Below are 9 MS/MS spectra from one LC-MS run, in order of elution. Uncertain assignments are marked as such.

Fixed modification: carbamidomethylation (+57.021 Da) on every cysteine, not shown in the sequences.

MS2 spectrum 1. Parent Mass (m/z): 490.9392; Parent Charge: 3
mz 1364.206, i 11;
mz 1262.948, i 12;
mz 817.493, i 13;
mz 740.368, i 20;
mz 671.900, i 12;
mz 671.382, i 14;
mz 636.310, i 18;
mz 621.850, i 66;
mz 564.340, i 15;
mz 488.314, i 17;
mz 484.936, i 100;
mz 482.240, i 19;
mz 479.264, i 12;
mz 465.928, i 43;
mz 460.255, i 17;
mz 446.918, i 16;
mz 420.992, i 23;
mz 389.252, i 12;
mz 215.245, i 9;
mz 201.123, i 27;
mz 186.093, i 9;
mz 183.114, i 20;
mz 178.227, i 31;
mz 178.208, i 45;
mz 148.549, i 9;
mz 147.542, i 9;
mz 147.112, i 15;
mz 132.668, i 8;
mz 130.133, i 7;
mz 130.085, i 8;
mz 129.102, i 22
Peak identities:
- y1, 147.11
- y3, 389.25
- y4, 488.31
- y6, 817.49
- y9(2+), 564.34
- y10(2+), 621.85
- y11(2+), 671.38
- y1-H2O, 129.10
- y1-NH3, 130.09
- b4-H2O, 482.24
- b6-H2O, 636.31
- a2, 201.12
- precursor-H2O(3+), 484.94
Plausible peptides:
* EVDRPGSK[+114.0429]VNKK - 90%
* EVDRPGSKVNK[+114.0429]K - 5%
The site of the modification is ambiguous.
Bonds covered: 7 of 11 | From protein: Large ribosomal subunit protein uL3 (RPL3, P39023)

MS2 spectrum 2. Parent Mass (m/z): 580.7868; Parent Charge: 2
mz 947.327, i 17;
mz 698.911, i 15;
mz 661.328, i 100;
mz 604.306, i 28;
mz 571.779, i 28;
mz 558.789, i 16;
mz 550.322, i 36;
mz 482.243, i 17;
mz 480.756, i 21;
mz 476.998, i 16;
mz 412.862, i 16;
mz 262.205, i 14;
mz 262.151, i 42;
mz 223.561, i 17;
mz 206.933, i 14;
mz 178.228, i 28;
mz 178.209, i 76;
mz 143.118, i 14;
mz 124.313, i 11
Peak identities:
- y2, 262.15
- y6, 604.31
- y7, 661.33
- y9(2+), 480.76
- b4-H2O, 482.24
- precursor-H2O(2+), 571.78
Plausible peptides:
* EAGK[+114.0429]GGVADSR - 90%
Bonds covered: 4 of 10 | From protein: Choline transporter-like protein 1 (SLC44A1, Q8WWI5)

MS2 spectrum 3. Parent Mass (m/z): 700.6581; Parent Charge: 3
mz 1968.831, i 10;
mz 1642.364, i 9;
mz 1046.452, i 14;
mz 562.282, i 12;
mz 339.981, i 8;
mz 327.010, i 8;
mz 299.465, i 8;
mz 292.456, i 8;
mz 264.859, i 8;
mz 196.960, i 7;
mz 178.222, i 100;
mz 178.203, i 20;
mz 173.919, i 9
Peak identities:
- y4, 562.28
- b9, 1046.45
Plausible peptides:
* SIRPDNM[+15.9949]SEYSK[+114.0429]QMQR - 60%

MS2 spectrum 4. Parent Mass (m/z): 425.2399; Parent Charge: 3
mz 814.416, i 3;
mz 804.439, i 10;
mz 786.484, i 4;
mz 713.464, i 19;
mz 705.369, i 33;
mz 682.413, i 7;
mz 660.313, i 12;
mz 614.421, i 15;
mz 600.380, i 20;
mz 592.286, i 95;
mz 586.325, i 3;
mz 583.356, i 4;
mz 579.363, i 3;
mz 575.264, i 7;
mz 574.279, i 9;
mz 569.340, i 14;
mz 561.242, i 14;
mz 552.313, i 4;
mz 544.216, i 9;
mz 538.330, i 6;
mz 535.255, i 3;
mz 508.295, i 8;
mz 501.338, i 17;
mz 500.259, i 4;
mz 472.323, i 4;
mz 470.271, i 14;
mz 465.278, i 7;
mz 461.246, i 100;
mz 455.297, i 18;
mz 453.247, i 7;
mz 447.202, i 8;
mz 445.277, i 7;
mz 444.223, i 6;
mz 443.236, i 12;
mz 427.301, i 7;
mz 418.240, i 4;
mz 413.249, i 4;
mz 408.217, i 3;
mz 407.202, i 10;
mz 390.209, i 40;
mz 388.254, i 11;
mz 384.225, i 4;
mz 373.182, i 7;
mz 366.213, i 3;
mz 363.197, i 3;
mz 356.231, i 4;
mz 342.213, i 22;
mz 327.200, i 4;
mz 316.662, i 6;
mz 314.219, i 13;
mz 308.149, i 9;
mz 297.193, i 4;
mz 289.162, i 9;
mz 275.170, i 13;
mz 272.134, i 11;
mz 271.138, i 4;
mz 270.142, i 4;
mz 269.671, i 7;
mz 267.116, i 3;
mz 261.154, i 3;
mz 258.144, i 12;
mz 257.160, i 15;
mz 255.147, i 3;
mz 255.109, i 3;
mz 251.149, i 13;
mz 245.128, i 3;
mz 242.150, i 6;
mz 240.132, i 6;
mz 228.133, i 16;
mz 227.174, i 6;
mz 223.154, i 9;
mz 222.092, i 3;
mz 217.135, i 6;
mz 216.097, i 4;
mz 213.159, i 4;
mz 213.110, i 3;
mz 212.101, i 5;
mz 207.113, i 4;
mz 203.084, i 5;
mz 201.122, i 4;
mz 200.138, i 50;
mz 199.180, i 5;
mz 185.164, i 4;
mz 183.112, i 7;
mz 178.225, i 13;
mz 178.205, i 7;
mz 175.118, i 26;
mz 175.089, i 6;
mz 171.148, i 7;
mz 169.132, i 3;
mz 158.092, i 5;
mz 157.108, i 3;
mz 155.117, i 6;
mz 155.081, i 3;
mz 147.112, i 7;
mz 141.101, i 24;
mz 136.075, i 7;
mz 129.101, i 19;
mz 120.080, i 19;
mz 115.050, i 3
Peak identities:
- y1, 175.12
- y2, 289.16
- y3, 390.21
- y4, 461.25
- y5, 592.29
- y6, 705.37
- y7, 804.44
- b2, 228.13
- b3, 470.27
- b4, 569.34
- y1-H2O, 157.11
- y1-NH3, 158.09
- y2-NH3, 272.13
- y3-NH3, 373.18
- y4-H2O, 443.24
- y4-NH3, 444.22
- y5-H2O, 574.28
- y5-NH3, 575.26
- b3-NH3, 453.25
- b4-NH3, 552.31
- a2, 200.14
- int. MA-CO, 175.09
- int. VI-CO, 185.16
- int. MA, 203.08
- int. VI, 213.16
- int. TN, 216.10
- int. K[+114.0429]V-CO, 314.22
- int. K[+114.0429]V, 342.21
- int. IK[+114.0429], 356.23
- int. IK[+114.0429]V, 455.30
Plausible peptides:
* NIK[+114.0429]VIMATNR - 50%
* NIK[+114.0429]VLMATNR - 50%
Mass alone cannot separate the I and L versions.

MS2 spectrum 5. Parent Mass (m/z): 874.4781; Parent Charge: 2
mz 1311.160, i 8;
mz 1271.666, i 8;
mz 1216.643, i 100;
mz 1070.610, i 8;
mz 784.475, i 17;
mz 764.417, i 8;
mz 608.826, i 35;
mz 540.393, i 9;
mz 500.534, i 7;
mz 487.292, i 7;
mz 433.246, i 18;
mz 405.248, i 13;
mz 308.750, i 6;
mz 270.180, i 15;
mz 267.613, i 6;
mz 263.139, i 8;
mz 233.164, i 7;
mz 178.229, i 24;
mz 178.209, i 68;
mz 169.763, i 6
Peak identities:
- y11, 1216.64
- y11(2+), 608.83
- b3, 270.18
- b4, 433.25
- a4, 405.25
- int. VY, 263.14
Plausible peptides:
* VAVYVPGSK[+114.0429]GAPSFVR - 60%

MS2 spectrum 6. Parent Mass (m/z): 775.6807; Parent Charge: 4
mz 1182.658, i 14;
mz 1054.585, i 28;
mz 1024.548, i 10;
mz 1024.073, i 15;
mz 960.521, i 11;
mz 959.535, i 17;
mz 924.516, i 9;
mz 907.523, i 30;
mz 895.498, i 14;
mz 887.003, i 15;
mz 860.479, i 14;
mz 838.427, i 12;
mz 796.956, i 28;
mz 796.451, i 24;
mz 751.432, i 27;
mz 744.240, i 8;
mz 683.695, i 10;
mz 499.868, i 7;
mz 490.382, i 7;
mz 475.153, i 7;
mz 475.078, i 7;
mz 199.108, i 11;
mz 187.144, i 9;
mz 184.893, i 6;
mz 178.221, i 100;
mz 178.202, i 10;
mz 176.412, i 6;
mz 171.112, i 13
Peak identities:
- y6, 751.43
- y8, 907.52
- y9, 1054.59
- y10, 1182.66
- b2, 199.11
- b14(2+), 796.45
- b16(2+), 895.50
- b17(2+), 959.54
- a2, 171.11
- b14(2+) isotope, 796.96
Plausible peptides:
* TPPPTK[+114.0429]TPPPRPPLPTQQFGVSLQYLK - 90%
Bonds covered: 7 of 26 | From protein: Rho GTPase-activating protein 8 (ARHGAP8, P85298)

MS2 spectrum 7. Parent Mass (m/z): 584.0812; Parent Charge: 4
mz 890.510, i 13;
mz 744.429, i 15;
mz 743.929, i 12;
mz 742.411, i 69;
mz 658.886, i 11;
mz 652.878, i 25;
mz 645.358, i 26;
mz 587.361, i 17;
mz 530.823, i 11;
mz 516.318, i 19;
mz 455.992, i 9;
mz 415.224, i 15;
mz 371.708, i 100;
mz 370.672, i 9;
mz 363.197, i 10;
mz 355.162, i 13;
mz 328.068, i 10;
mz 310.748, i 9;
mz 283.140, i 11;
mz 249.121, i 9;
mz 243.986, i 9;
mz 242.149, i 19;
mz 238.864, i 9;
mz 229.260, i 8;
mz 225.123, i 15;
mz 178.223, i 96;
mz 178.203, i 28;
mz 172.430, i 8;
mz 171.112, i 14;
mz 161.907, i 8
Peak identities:
- y4, 516.32
- y5, 645.36
- y6, 742.41
- y6(2+), 371.71
- y7(2+), 415.22
- b2, 171.11
- b9(2+), 530.82
- b10(2+), 587.36
- b11(2+), 652.88
- y6-NH3(2+), 363.20
- b13-H2O(2+), 743.93
- b13-NH3(2+), 744.43
- int. QI, 242.15
- int. PEQ, 355.16
Plausible peptides:
* VAIK[+114.0429]ANIVHLMLSSPEQIQK - 90%
Bonds covered: 8 of 19 | From protein: Exportin-2 (CSE1L, P55060)

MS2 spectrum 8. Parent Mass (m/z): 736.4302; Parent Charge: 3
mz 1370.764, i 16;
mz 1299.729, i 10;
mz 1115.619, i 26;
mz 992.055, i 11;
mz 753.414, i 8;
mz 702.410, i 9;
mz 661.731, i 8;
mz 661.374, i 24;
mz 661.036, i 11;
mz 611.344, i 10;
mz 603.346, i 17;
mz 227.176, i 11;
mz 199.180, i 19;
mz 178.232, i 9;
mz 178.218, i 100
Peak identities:
- y5, 603.35
- y6, 702.41
- y9, 1115.62
- y11, 1299.73
- y12, 1370.76
- y18(3+), 661.04
- b2, 227.18
- a2, 199.18
- y18(3+) isotope, 661.37
Plausible peptides:
* ILPTLEAVAALGNK[+114.0429]VVESLR - 90%
Bonds covered: 6 of 19 | From protein: Interleukin enhancer-binding factor 2 (ILF2, Q12905)

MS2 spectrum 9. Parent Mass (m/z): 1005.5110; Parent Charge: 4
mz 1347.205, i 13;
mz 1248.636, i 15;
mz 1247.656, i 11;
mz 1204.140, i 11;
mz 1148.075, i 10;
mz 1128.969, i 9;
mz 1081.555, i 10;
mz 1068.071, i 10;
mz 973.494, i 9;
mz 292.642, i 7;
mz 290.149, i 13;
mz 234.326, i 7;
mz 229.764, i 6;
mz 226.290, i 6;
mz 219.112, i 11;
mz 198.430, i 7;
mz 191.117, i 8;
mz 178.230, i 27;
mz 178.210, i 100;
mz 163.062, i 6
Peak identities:
- y10, 1081.56
- y21(2+), 1204.14
- y22(2+), 1247.66
- y24(2+), 1347.21
- b2, 219.11
- b3, 290.15
- a2, 191.12
Plausible peptides:
* AFAFVTFADDQIAQSLCGEDLIIK[+114.0429]GISVHISNAEPK - 60%

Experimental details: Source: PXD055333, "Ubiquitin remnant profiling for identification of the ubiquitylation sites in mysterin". The analysed material came from Homo sapiens. Experimental condition: strain: HEK293T; material: cells; genotype: mysterin RING finger mutant (H4014N) overexpression; extract: K-ε-GG ubiquitin remnant peptide enrichment. Digestion of the proteins employed trypsin. Acquisition: HCD on Orbitrap Fusion Lumos.